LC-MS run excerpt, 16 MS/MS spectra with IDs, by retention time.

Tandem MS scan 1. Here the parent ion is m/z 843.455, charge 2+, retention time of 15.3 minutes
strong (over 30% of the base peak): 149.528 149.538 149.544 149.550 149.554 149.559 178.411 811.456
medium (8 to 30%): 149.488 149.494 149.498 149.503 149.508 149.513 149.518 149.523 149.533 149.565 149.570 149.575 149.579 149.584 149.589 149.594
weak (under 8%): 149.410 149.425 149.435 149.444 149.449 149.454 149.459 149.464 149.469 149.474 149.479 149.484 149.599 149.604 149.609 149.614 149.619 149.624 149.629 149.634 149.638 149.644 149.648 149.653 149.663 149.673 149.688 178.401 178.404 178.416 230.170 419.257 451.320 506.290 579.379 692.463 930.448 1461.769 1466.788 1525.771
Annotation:
451.32,y_1 +K(tmtpro)
579.38,y_3 +GA
692.46,y_4 +L
419.26,b_1 +(tmtpro)-N
506.29,b_2 +S
930.45,b_6-CH4SO
811.46,p-CH4SO++
Shortlist:
1) (tmtpro)-NSPM(ox)EDLGAK(tmtpro) [very likely, 90%]
Share of listed intensity explained: 8%
Organism: Homo sapiens

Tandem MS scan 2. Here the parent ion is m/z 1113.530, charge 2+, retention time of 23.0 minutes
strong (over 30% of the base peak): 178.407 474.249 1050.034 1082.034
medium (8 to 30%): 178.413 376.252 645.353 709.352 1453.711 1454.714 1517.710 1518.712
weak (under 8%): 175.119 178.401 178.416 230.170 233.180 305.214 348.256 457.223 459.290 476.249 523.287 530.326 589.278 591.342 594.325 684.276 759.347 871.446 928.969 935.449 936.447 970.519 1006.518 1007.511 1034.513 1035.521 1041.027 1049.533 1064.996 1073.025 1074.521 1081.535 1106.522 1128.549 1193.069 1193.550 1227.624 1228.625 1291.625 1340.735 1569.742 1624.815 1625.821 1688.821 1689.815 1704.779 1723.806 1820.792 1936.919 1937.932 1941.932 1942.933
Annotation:
175.12,y_1 +R
474.25,y_4 +PAM
589.28,y_5 +D
1291.63,y_11
1517.71,y_13 +PE
376.25,b_1 +(tmtpro)-A
523.29,b_2 +M(ox)
594.33,b_3 +A
709.35,b_4 +D
935.45,b_6 +PE
1034.51,b_7 +V
457.22,y_4-NH3
759.35,y_7-CH4SO
1128.55,y_10-CH4SO
1227.62,y_11-CH4SO
1453.71,y_13-CH4SO
459.29,b_2-CH4SO
530.33,b_3-CH4SO
645.35,b_4-CH4SO
871.45,b_6-CH4SO
970.52,b_7-CH4SO
1688.82,b_13-CH4SO
348.26,a_1
1006.52,a_7
1081.54,p-CH4SO++
305.21,whole tag
936.45,b_6 M+1
1035.52,b_7 M+1
1228.63,y_11-CH4SO M+1
1454.71,y_13-CH4SO M+1
1518.71,y_13 M+1
1689.82,b_13-CH4SO M+1
Shortlist:
1) (tmtpro)-AM(ox)ADPEVQQIM(ox)SDPAMR [near certain, 99%]
Share of listed intensity explained: 50%
Organism: Homo sapiens

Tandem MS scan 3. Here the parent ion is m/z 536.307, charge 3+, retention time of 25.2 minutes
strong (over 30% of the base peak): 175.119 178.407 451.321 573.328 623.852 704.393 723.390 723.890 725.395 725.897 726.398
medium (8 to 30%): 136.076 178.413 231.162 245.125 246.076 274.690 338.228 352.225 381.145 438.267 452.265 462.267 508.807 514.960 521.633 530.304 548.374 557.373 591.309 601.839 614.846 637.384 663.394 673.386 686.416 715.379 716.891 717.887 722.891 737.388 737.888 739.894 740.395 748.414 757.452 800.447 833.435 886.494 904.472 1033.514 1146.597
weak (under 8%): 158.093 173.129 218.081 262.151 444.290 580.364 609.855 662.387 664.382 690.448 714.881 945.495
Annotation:
175.12,y_1 +R
262.15,y_2 +S
462.27,y_4 +TV
591.31,y_5 +E
704.39,y_6 +L
833.44,y_7 +E
904.47,y_8 +A
1033.51,y_9 +E
1146.60,y_10 +L
231.16,b_1++ +(tmtpro)-R
352.23,b_3++ +LE
452.27,b_5++ +AE
508.81,b_6++ +L
573.33,b_7++ +E
623.85,b_8++ +T
673.39,b_9++ +V
158.09,y_1-NH3
245.13,y_2-NH3
557.37,b_2-NH3
686.42,b_3-NH3
757.45,b_4-NH3
886.49,b_5-NH3
614.85,b_8-H2O++
664.38,b_9-H2O++
530.30,p-H2O+++
Shortlist:
1) (tmtpro)-RLEAELETVSR [near certain, 99%]
Share of listed intensity explained: 37%
Organism: Homo sapiens

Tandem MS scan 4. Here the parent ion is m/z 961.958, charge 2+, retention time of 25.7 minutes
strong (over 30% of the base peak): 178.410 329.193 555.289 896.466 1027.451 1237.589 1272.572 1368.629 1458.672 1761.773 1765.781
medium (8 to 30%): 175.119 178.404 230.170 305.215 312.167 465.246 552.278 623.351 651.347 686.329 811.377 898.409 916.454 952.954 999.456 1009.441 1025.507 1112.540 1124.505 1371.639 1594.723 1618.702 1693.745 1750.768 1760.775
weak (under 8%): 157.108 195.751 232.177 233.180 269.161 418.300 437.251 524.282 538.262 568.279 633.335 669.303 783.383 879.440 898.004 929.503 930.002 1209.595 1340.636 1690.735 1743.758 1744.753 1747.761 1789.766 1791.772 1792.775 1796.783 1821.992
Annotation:
175.12,y_1 +R
329.19,y_3 +PG
555.29,y_5 +PE
686.33,y_6 +M
896.47,y_8 +PI
1025.51,y_9 +E
1112.54,y_10 +S
1272.57,y_11 +C(cam)
1371.64,y_12 +V
1458.67,y_13 +S
465.25,b_1 +(tmtpro)-C(cam)
552.28,b_2 +S
651.35,b_3 +V
811.38,b_4 +C(cam)
898.41,b_5 +S
1027.45,b_6 +E
1124.51,b_7 +P
1237.59,b_8 +I
1368.63,b_9 +M
1594.72,b_11 +PE
157.11,y_1-H2O
312.17,y_3-NH3
538.26,y_5-NH3
669.30,y_6-NH3
879.44,y_8-NH3
633.34,b_3-H2O
1009.44,b_6-H2O
437.25,a_1
524.28,a_2
623.35,a_3
783.38,a_4
999.46,a_6
1209.60,a_8
1340.64,a_9
952.95,p-H2O++
568.28,int. PIMPE
305.22,whole tag
Shortlist:
1) (tmtpro)-C(cam)SVC(cam)SEPIMPEPGR [near certain, 99%]
Share of listed intensity explained: 65%
Organism: Homo sapiens

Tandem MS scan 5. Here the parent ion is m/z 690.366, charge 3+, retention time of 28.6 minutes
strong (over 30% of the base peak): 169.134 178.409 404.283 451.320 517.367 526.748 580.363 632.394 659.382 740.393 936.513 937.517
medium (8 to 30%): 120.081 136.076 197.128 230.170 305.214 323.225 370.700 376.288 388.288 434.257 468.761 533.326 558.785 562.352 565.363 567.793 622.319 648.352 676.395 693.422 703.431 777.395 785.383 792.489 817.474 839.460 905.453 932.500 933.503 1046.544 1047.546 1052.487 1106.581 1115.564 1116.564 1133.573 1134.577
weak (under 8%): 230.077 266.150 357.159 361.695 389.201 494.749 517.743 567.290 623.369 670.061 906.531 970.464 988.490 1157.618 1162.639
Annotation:
451.32,y_1 +K(tmtpro)
580.36,y_2 +E
740.39,y_3 +C(cam)
370.70,y_3++
839.46,y_4 +V
936.51,y_5 +P
468.76,y_5++
404.28,b_1 +(tmtpro)-V
517.37,b_2 +L
632.39,b_3 +D
703.43,b_4 +A
817.47,b_5 +N
932.50,b_6 +D
1046.54,b_7 +N
1133.57,b_8 +S
562.35,y_2-H2O
361.70,y_3-H2O++
1115.56,b_8-H2O
376.29,a_1
169.13,int. PV-CO
197.13,int. PV
230.08,int. ND
357.16,int. PVC(cam)
305.21,whole tag
933.50,b_6 M+1
937.52,y_5 M+1
1047.55,b_7 M+1
1116.56,b_8-H2O M+1
Shortlist:
1) (tmtpro)-VLDANDNSPVC(cam)EK(tmtpro) [near certain, 99%]
Share of listed intensity explained: 57%
Organism: Homo sapiens
Further peaks fit a co-eluting peptide: (tmtpro)-EVDEQM(ox)LNVQNK(tmtpro) [z=3] - b_2 533.33, y_2 565.36, b_3 648.35, y_3 693.42, b_4 777.40, y_4 792.49, b_5 905.45, y_5 906.53, b_6 1052.49

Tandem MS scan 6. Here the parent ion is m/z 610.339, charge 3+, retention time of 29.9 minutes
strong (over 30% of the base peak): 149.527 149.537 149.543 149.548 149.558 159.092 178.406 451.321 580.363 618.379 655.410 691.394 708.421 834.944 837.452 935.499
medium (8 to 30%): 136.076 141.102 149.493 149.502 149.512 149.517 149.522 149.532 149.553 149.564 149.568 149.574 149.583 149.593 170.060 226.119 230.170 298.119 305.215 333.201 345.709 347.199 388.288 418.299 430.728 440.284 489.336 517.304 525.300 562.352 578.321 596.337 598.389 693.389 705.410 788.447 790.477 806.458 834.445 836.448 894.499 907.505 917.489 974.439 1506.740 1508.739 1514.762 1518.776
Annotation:
451.32,y_1 +K(tmtpro)
580.36,y_2 +E
708.42,y_3 +Q
894.50,y_4 +W
418.30,b_1 +(tmtpro)-I
489.34,b_2 +A
618.38,b_3 +E
705.41,b_4 +S
806.46,b_5 +T
935.50,b_6 +E
562.35,y_2-H2O
691.39,y_3-NH3
345.71,y_3-H2O++
788.45,b_5-H2O
917.49,b_6-H2O
907.51,a_6
159.09,imm. W
305.22,whole tag
Shortlist:
1) (tmtpro)-IAESTEWQEK(tmtpro) [near certain, 99%]
Share of listed intensity explained: 40%
Organism: Homo sapiens

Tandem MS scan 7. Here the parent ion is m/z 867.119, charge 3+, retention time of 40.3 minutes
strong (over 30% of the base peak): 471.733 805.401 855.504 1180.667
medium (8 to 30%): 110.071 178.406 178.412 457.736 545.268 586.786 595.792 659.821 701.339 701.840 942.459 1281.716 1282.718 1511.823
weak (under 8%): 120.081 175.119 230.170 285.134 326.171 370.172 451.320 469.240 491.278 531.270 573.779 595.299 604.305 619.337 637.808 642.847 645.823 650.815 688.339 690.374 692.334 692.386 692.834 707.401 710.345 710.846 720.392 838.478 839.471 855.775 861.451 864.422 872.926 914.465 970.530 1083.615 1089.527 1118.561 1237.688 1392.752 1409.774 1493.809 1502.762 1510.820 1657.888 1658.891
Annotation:
175.12,y_1 +R
855.50,y_8
970.53,y_9 +D
1083.62,y_10 +L
1180.67,y_11 +P
1281.72,y_12 +T
1409.77,y_13 +Q
1510.82,y_14 +T
1657.89,y_15 +F
491.28,b_2 +(tmtpro)-GE
619.34,b_3 +Q
690.37,b_4 +A
805.40,b_5 +D
942.46,b_6 +H
471.73,b_6++
1089.53,b_7 +F
545.27,b_7++
595.79,b_8++ +T
659.82,b_9++ +Q
710.35,b_10++ +T
872.93,b_13++ +PLD
838.48,y_8-NH3
1392.75,y_13-NH3
586.79,b_8-H2O++
650.82,b_9-H2O++
701.34,b_10-H2O++
914.47,a_6
861.45,p-NH3+++
285.13,int. HF
326.17,int. PLD
370.17,int. PGSQ
469.24,int. PGSQV
110.07,imm. H
120.08,imm. F
701.84,b_10-H2O++ M+1
710.85,b_10++ M+1
1282.72,y_12 M+1
1511.82,y_14 M+1
1658.89,y_15 M+1
Shortlist:
1) (tmtpro)-GEQADHFTQTPLDPGSQVLVR [near certain, 99%]
Share of listed intensity explained: 79%
Organism: Homo sapiens

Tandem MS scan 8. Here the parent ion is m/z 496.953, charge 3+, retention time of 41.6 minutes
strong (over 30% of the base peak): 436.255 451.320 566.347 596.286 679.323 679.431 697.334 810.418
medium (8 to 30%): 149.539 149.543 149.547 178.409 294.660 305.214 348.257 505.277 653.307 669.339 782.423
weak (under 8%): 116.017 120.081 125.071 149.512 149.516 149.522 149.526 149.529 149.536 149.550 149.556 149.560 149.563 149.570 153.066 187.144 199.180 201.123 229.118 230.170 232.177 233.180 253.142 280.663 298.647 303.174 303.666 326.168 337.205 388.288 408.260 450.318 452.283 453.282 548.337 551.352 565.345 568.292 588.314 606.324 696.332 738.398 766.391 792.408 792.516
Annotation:
451.32,y_1 +K(tmtpro)
566.35,y_2 +D
679.43,y_3 +I
792.52,y_4 +L
436.26,b_1 +(tmtpro)-M
596.29,b_2 +C(cam)
697.33,b_3 +T
810.42,b_4 +L
548.34,y_2-H2O
679.32,b_3-H2O
792.41,b_4-H2O
408.26,a_1
568.29,a_2
669.34,a_3
782.42,a_4
201.12,int. ID-CO
229.12,int. ID
305.21,whole tag
Shortlist:
1) (tmtpro)-MC(cam)TLIDK(tmtpro) [near certain, 99%]
Share of listed intensity explained: 66%
Organism: Homo sapiens

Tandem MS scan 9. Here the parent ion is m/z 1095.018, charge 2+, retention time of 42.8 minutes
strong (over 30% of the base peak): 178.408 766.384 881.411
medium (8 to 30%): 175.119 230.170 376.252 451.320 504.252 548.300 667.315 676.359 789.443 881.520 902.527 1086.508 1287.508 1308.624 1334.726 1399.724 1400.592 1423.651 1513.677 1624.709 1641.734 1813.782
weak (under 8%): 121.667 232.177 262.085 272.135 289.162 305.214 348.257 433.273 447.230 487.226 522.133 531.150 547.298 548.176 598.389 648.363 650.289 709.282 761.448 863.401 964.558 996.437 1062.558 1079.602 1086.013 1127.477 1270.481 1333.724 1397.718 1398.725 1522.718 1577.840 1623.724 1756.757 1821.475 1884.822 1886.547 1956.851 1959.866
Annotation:
175.12,y_1 +R
289.16,y_2 +N
447.23,y_4 +GT
504.25,y_5 +G
667.32,y_6 +Y
766.38,y_7 +V
881.41,y_8 +D
996.44,y_9 +D
1127.48,y_10 +M
1287.51,y_11 +C(cam)
1400.59,y_12 +I
1513.68,y_13 +I
1641.73,y_14 +Q
1756.76,y_15 +D
1813.78,y_16 +G
376.25,b_1 +(tmtpro)-A
433.27,b_2 +G
548.30,b_3 +D
676.36,b_4 +Q
789.44,b_5 +I
902.53,b_6 +I
1062.56,b_7 +C(cam)
1308.62,b_9 +MD
1423.65,b_10 +D
1522.72,b_11 +V
272.14,y_2-NH3
487.23,y_5-NH3
650.29,y_6-NH3
863.40,y_8-H2O
1270.48,y_11-NH3
1623.72,y_14-H2O
1624.71,y_14-NH3
348.26,a_1
648.36,a_4
761.45,a_5
1086.01,p-H2O++
1086.51,p-NH3++
522.13,int. C(cam)MDD
305.21,whole tag
Shortlist:
1) (tmtpro)-AGDQIIC(cam)MDDVYGGTNR [near certain, 99%]
Share of listed intensity explained: 66%
Organism: Homo sapiens

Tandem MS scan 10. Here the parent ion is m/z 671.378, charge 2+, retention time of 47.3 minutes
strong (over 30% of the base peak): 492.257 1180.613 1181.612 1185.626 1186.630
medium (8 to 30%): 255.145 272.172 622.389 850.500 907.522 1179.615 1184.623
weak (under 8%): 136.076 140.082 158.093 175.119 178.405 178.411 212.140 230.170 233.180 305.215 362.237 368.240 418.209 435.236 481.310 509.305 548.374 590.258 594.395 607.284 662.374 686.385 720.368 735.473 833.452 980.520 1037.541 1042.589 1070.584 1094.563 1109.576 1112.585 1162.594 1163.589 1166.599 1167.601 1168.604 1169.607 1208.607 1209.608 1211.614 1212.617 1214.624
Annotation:
175.12,y_1 +R
272.17,y_2 +P
435.24,y_3 +Y
492.26,y_4 +G
607.28,y_5 +D
720.37,y_6 +I
833.45,y_7 +L
980.52,y_8 +F
362.24,b_1 +(tmtpro)-G
509.31,b_2 +F
622.39,b_3 +L
735.47,b_4 +I
850.50,b_5 +D
907.52,b_6 +G
1070.58,b_7 +Y
158.09,y_1-NH3
255.15,y_2-NH3
418.21,y_3-NH3
590.26,y_5-NH3
481.31,a_2
594.40,a_3
1042.59,a_7
662.37,p-H2O++
136.08,imm. Y
305.22,whole tag
Shortlist:
1) (tmtpro)-GFLIDGYPR [near certain, 99%]
Share of listed intensity explained: 48%

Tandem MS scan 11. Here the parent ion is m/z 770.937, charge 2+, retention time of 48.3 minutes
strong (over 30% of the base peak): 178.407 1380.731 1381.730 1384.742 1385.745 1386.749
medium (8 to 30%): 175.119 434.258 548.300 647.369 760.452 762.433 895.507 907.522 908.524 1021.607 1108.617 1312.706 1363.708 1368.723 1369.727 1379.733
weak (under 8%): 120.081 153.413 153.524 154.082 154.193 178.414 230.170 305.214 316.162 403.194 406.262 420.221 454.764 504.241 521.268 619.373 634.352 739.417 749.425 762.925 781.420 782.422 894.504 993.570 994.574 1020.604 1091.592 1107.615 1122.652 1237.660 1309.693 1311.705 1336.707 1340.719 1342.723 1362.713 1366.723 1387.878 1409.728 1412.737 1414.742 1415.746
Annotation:
175.12,y_1 +R
420.22,y_4 +SGT
521.27,y_5 +T
634.35,y_6 +L
781.42,y_7 +F
894.50,y_8 +L
993.57,y_9 +V
1107.62,y_10 +N
434.26,b_1 +(tmtpro)-E
548.30,b_2 +N
647.37,b_3 +V
760.45,b_4 +L
907.52,b_5 +F
1020.60,b_6 +L
316.16,y_3-NH3
403.19,y_4-NH3
504.24,y_5-NH3
406.26,a_1
619.37,a_3
120.08,imm. F
305.21,whole tag
Shortlist:
1) (tmtpro)-ENVLFLTSGTR [near certain, 99%]
Share of listed intensity explained: 14%
Organism: Homo sapiens

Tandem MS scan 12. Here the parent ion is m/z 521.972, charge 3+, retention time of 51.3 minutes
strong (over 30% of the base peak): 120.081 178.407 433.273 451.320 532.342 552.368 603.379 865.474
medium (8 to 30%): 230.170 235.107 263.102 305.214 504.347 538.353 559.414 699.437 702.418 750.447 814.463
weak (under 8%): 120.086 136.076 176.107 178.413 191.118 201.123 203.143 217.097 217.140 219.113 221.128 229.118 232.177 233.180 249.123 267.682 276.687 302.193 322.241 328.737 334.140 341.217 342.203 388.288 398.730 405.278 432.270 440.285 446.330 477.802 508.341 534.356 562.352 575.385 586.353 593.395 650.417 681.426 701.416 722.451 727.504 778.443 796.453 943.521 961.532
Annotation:
451.32,y_1 +K(tmtpro)
552.37,y_2 +T
276.69,y_2++
699.44,y_3 +F
814.46,y_4 +D
961.53,y_5 +F
433.27,b_1 +(tmtpro)-Q
532.34,b_2 +V
603.38,b_3 +A
750.45,b_4 +F
865.47,b_5 +D
534.36,y_2-H2O
267.68,y_2-H2O++
681.43,y_3-H2O
341.22,y_3-H2O++
796.45,y_4-H2O
398.73,y_4-H2O++
943.52,y_5-H2O
586.35,b_3-NH3
405.28,a_1
504.35,a_2
575.39,a_3
722.45,a_4
191.12,int. AF-CO
219.11,int. AF
221.13,int. FT-CO
235.11,int. FD-CO
249.12,int. FT
263.10,int. FD
334.14,int. AFD
120.08,imm. F
305.21,whole tag
Shortlist:
1) (tmtpro)-QVAFDFTK(tmtpro) [near certain, 99%]
Share of listed intensity explained: 79%
Organism: Homo sapiens

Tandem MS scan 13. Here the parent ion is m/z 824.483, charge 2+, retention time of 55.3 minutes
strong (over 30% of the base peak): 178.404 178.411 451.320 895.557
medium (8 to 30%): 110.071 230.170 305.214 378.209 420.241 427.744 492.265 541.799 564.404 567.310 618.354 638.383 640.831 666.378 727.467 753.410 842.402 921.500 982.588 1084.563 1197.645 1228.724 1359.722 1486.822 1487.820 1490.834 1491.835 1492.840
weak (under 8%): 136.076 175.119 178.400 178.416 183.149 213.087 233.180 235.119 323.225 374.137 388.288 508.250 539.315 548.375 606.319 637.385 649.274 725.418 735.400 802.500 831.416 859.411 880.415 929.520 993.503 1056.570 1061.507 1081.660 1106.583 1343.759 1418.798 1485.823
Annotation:
451.32,y_1 +K(tmtpro)
564.40,y_2 +L
727.47,y_3 +Y
895.56,y_5 +PA
982.59,y_6 +S
1081.66,y_7 +V
1228.72,y_8 +F
420.24,b_1 +(tmtpro)-D
567.31,b_2 +F
666.38,b_3 +V
753.41,b_4 +S
921.50,b_6 +PA
1084.56,b_7 +Y
1197.65,b_8 +L
735.40,b_4-H2O
539.32,a_2
638.38,a_3
725.42,a_4
1056.57,a_7
136.08,imm. Y
305.21,whole tag
Shortlist:
1) (tmtpro)-DFVSPAYLK(tmtpro) [near certain, 99%]
Share of listed intensity explained: 39%
Organism: Homo sapiens

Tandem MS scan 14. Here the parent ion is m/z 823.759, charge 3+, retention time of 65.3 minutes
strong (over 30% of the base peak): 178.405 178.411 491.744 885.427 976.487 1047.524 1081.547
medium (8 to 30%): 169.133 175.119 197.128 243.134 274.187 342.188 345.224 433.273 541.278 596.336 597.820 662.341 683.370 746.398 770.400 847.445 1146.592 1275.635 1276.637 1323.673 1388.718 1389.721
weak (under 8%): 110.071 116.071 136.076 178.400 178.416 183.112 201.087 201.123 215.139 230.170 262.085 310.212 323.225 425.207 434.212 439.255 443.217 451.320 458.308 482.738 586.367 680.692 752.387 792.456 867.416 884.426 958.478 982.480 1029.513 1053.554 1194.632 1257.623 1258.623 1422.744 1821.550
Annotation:
175.12,y_1 +R
274.19,y_2 +V
345.22,y_3 +A
458.31,y_4 +L
586.37,y_5 +Q
746.40,y_6 +C(cam)
847.45,y_7 +T
976.49,y_8 +E
1047.52,y_9 +A
1146.59,y_10 +V
1275.64,y_11 +E
1388.72,y_12 +I
433.27,b_1 +(tmtpro)-Q
596.34,b_2 +Y
683.37,b_3 +S
770.40,b_4 +S
885.43,b_5 +D
982.48,b_6 +P
1081.55,b_7 +V
1194.63,b_8 +I
1323.67,b_9 +E
1422.74,b_10 +V
958.48,y_8-H2O
1029.51,y_9-H2O
1257.62,y_11-H2O
752.39,b_4-H2O
867.42,b_5-H2O
1053.55,a_7
169.13,int. PV-CO
197.13,int. PV
201.09,int. AE
215.14,int. IE-CO
243.13,int. IE
262.09,int. TC(cam)
310.21,int. PVI
439.26,int. PVIE
136.08,imm. Y
1258.62,y_11-H2O M+1
1276.64,y_11 M+1
1389.72,y_12 M+1
Shortlist:
1) (tmtpro)-QYSSDPVIEVAETC(cam)QLAVR [near certain, 99%]
Share of listed intensity explained: 71%
Organism: Homo sapiens

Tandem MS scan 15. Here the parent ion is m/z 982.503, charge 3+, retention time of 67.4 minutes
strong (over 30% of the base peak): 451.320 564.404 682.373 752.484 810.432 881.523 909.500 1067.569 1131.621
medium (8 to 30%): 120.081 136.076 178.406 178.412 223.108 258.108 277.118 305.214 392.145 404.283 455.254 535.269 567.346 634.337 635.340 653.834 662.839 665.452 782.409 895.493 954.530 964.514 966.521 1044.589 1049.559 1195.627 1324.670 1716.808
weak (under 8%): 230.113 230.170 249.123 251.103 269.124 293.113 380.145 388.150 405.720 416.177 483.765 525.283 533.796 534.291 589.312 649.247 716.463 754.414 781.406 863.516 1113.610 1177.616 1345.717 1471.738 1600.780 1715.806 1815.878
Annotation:
451.32,y_1 +K(tmtpro)
564.40,y_2 +L
665.45,y_3 +T
752.48,y_4 +S
881.52,y_5 +E
1044.59,y_6 +Y
1131.62,y_7 +S
1345.72,y_9 +DV
404.28,b_1 +(tmtpro)-V
567.35,b_2 +Y
682.37,b_3 +D
810.43,b_4 +Q
909.50,b_5 +V
966.52,b_6 +G
1067.57,b_7 +T
1195.63,b_8 +Q
1324.67,b_9 +E
1471.74,b_10 +F
1600.78,b_11 +E
1715.81,b_12 +D
863.52,y_5-H2O
1113.61,y_7-H2O
1049.56,b_7-H2O
1177.62,b_8-H2O
223.11,int. SY-CO
230.11,int. TQ
249.12,int. EF-CO
251.10,int. SY
258.11,int. QE
277.12,int. EF
293.11,int. YE
380.15,int. SYE
392.15,int. FED
416.18,int. GTQE
120.08,imm. F
136.08,imm. Y
305.21,whole tag
1716.81,b_12 M+1
Shortlist:
1) (tmtpro)-VYDQVGTQEFEDVSYESTLK(tmtpro) [near certain, 99%]
Share of listed intensity explained: 75%
Organism: Homo sapiens

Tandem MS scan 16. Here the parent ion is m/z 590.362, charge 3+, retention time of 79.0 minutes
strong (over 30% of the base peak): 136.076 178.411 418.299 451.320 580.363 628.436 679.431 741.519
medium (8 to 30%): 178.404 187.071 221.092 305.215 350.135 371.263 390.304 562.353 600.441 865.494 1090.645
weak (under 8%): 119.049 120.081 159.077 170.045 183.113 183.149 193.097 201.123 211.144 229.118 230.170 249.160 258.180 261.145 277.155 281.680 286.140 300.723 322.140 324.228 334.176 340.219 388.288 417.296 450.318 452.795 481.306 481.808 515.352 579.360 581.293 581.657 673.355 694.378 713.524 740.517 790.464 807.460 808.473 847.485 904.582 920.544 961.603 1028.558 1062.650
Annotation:
451.32,y_1 +K(tmtpro)
580.36,y_2 +E
679.43,y_3 +V
340.22,y_3++
808.47,y_4 +E
865.49,y_5 +G
1028.56,y_6 +Y
418.30,b_1 +(tmtpro)-I
515.35,b_2 +P
628.44,b_3 +I
741.52,b_4 +L
904.58,b_5 +Y
961.60,b_6 +G
1090.65,b_7 +E
562.35,y_2-H2O
281.68,y_2-H2O++
790.46,y_4-H2O
847.49,y_5-H2O
390.30,a_1
600.44,a_3
713.52,a_4
1062.65,a_7
159.08,int. GE-CO
183.15,int. PI-CO
187.07,int. GE
193.10,int. YG-CO
201.12,int. EV-CO
211.14,int. PI
221.09,int. YG
229.12,int. EV
249.16,int. LY-CO
277.16,int. LY
286.14,int. GEV
324.23,int. PIL
334.18,int. LYG
350.14,int. YGE
673.36,int. PILYGE
136.08,imm. Y
305.22,whole tag
Shortlist:
1) (tmtpro)-IPILYGEVEK(tmtpro) [near certain, 99%]
Share of listed intensity explained: 85%
Organism: Homo sapiens

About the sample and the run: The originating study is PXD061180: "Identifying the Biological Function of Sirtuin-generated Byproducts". This sample is of Homo sapiens origin. Sample conditions: strain: HCT116; material: cell lysate; extract: soluble fraction after 48-58 °C heat gradient; multiplexed treatments: water control, O-acetyl-ADP-ribose, ADP-ribose, nicotinamide, NAD, AMP (1 mM each). Cleavage enzyme: trypsin. The instrument in this experiment was Orbitrap Fusion Lumos; ions were fragmented by HCD.